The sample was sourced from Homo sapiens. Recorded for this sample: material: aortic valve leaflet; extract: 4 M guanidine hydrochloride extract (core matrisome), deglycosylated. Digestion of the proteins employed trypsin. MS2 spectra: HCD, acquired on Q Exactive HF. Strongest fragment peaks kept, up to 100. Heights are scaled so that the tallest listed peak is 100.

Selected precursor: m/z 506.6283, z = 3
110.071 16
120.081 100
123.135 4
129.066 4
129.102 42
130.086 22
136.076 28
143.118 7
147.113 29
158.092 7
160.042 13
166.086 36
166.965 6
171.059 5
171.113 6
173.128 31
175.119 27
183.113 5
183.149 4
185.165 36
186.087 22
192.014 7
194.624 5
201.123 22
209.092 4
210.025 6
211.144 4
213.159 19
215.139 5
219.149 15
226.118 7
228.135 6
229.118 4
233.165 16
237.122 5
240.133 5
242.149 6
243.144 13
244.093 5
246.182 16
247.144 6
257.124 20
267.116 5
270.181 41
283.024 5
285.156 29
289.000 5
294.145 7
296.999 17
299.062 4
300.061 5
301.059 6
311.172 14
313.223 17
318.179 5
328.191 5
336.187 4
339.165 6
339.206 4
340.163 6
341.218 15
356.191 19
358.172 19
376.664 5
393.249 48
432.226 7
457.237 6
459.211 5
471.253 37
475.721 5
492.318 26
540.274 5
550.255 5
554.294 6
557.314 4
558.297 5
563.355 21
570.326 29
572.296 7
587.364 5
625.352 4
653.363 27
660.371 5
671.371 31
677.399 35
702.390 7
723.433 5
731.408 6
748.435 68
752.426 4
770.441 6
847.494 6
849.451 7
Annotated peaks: 147.11 -> y1 +K, 246.18 -> y2 +V, 393.25 -> y3 +F, 492.32 -> y4 +V, 563.36 -> y5 +A, 677.40 -> y6 +N, 339.21 -> y6^2, 748.44 -> y7 +A, 847.49 -> y8 +V, 243.14 -> b2 +NK, 358.17 -> b3 +D, 471.25 -> b4 +I, 570.33 -> b5 +V, 671.37 -> b6 +T, 336.19 -> b6^2, 770.44 -> b7 +V, 129.10 -> y1-18, 130.09 -> y1-17, 660.37 -> y6-17, 731.41 -> y7-17, 226.12 -> b2-17, 340.16 -> b3-18, 653.36 -> b6-18, 752.43 -> b7-18, 143.12 -> int(VA-28), 158.09 -> int(AN-28), 171.11 -> int(VA), 173.13 -> int(VT-28), 183.11 -> int(VT-18), 185.17 -> int(IV-28), 186.09 -> int(AN), 201.12 -> int(VT), 213.16 -> int(IV), 219.15 -> int(VF-28), 229.12 -> int(DI), 247.14 -> int(VF), 257.12 -> int(ANA), 285.16 -> int(VAN), 318.18 -> int(AVF), 356.19 -> int(VANA), 432.23 -> int(NAVF), 120.08 -> immonium F
Likeliest peptide: NKDIVTVANAVFVK, 99%
PTMs: none
Mass error: +1.1 ppm
Intensity explained: 66%
Bonds covered: 12 of 13
From protein: Glia-derived nexin (SERPINE2, P07093)
Precursor neutral mass: 1516.863 Da